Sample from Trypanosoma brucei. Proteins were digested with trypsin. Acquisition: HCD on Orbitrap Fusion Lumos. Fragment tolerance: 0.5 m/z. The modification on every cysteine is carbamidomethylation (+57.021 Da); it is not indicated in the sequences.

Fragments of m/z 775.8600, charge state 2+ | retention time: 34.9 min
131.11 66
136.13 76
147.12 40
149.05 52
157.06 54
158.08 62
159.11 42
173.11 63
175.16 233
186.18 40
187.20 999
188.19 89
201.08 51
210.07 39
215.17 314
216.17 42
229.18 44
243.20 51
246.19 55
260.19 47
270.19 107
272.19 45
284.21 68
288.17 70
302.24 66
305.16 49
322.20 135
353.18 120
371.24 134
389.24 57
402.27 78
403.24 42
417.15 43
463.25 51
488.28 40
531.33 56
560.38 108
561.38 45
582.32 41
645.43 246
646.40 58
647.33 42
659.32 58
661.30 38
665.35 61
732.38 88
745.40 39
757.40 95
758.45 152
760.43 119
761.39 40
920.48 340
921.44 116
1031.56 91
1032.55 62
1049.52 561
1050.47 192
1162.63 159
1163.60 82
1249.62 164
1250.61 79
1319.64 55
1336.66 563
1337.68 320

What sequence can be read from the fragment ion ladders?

The precursor m/z of 775.8600 at charge 2+ translates to a neutral mass of 1549.705 Da.

Reading from the C-terminal end, the y series starts at water plus a proton (19.018):
y1 175.16: +156.14 = R
y2 288.17: +113.01 = L/I
y3 402.27: +114.10 = N
y4 531.33: +129.06 = E
y5 645.43: +114.10 = N
y6 760.43: +115.00 = D
y7 920.48: +160.05 = C(+57.02)
y8 1049.52: +129.04 = E
y9 1162.63: +113.11 = L/I
y10 1249.62: +86.99 = S
y11 1336.66: +87.04 = S
Gap from the last y ion to MH+: 214.05 = a mass that would fit D + V, or L/I + T

b series, reading in from the N-terminus, initial value a proton (1.007):
b2 215.17: +214.16 = a mass that would fit D + V, or L/I + T
b3 302.24: +87.07 = S
b4 389.24: +87.00 = S

Sequence with mass gaps: {214.16}SSLECDNENLR. Each L may be isoleucine.

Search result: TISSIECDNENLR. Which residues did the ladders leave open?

214.16: TI, 214.132 by calculation
Its calculated mass is 1549.704 Da, and the precursor gives 1549.705.

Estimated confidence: very high, 99%
Peak labels:
- 158.08: y1-17
- 175.16: y1
- 187.20: a2
- 215.17: b2
- 270.19: y2-18
- 284.21: b3-18
- 288.17: y2
- 302.24: b3
- 371.24: b4-18
- 389.24: b4
- 402.27: y3
- 531.33: y4
- 645.43: y5
- 646.40: y5 isotope
- 760.43: y6
- 761.39: y6 isotope
- 920.48: y7
- 921.44: y7 isotope
- 1031.56: y8-18
- 1049.52: y8
- 1050.47: y8 isotope
- 1162.63: y9
- 1163.60: y9 isotope
- 1249.62: y10
- 1250.61: y10 isotope
- 1319.64: y11-17
- 1336.66: y11
- 1337.68: y11 isotope